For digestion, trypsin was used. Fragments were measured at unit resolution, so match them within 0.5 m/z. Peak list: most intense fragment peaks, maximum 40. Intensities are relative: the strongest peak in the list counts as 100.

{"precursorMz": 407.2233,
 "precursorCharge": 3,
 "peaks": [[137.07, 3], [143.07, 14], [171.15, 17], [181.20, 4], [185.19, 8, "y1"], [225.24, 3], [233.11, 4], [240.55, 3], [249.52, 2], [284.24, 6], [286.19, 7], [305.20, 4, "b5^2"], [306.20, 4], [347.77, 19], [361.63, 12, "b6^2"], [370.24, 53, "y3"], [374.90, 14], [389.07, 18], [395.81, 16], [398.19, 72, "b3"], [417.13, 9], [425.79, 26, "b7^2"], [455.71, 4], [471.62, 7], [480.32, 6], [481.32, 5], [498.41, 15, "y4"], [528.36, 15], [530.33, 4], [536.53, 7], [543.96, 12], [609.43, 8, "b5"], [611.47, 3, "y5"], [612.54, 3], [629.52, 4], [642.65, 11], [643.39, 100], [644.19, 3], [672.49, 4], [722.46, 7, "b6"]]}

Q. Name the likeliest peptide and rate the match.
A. FLHPNLQGQR(+10.01) (99%)

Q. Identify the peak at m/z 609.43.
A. Identity of m/z 609.43: b5 - the first 5 residues (FLHPN), charge 1+.

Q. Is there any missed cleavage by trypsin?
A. Zero.

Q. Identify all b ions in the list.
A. b3, b5, b6 and b7.